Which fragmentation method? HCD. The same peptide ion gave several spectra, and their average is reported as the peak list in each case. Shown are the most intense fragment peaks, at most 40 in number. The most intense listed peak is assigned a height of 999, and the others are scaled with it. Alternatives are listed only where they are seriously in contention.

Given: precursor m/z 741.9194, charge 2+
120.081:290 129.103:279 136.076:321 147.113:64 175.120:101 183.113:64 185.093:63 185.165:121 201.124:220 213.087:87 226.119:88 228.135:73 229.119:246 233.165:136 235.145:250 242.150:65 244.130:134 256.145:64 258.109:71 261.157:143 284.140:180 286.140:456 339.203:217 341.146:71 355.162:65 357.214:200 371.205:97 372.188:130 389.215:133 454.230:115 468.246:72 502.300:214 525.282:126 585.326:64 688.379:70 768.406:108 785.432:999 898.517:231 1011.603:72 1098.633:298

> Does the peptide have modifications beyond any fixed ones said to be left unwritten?
Modifications to report: none.

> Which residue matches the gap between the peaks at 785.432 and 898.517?
Measured gap 113.085 versus residue mass 113.084: a match to leucine or isoleucine (L/I).

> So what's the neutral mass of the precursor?
Neutral mass: 1481.824 Da; formula: (m/z − 1.00728) × 2.

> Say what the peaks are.
y6 785.432; b3 286.140; y9 1098.633; y1-H2O 129.103; b2 229.119; y7 898.517; a2 201.124; y4 502.300; int GVSL 357.214; int PW 284.140; y2 261.157; y2-NH3 244.130; y3 389.215; y3-NH3 372.188; int PWLQ 525.282; b5-H2O 454.230; y6-NH3 768.406; y3-H2O 371.205; y8 1011.603; y5 688.379; int LQ 242.150; b6 585.326; int PW-CO 256.145; y1 147.113

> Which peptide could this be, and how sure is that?
LDGVSLLPWLQNK
Match confidence: 99%
Next best: none found

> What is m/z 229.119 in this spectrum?
The peak at m/z 229.119 belongs to b2, i.e. the first 2 residues (LD), charge 1+.

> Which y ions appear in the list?
y1, y2, y3, y4, y5, y6, y7, y8 and y9.

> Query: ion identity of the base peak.
m/z 785.432 is due to y6, that is, the last 6 residues (PWLQNK), charge 1+.

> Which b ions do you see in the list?
b2, b3 and b6.